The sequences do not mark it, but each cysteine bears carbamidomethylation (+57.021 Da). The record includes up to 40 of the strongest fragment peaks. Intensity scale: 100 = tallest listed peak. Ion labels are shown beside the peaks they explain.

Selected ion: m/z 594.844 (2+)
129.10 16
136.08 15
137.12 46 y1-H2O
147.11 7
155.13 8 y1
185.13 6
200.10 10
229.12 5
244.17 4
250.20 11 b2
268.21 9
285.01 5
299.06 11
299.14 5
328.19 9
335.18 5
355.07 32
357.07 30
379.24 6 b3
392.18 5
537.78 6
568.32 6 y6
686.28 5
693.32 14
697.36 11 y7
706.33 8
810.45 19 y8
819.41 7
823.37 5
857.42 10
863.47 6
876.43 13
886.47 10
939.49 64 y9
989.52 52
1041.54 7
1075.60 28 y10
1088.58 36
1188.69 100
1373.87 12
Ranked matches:
  LK(+8)ELEVAEGGK(+8) (confidence 99%)
Mods: a heavy SILAC label on K2 and a heavy SILAC label on K11 | Elemental formula: C39[13C]12H89N9[15N]4O18 | Monoisotopic mass: 1187.6733 Da | Share of listed intensity explained: 30% | Backbone bonds with an ion: 6 of 10 | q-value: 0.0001 | Protein: Hsp90 co-chaperone Cdc37 (CDC37, Q16543) | Position in protein: 68-78 | Protein's organism: Homo sapiens | Precursor neutral mass: 1187.673 Da

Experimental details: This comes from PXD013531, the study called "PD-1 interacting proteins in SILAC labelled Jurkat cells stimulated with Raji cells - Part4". The sample derives from Homo sapiens. Experimental condition: strain: Jurkat T cells with heavy-labelled Raji B cells; material: PD-1-OST affinity-purified complexes from cell lysate; extract: Strep-Tactin affinity purification. Peptides were produced with trypsin as the protease. Acquisition instrument: Orbitrap Fusion Lumos. Note that fragments of known charge are reported as if singly charged.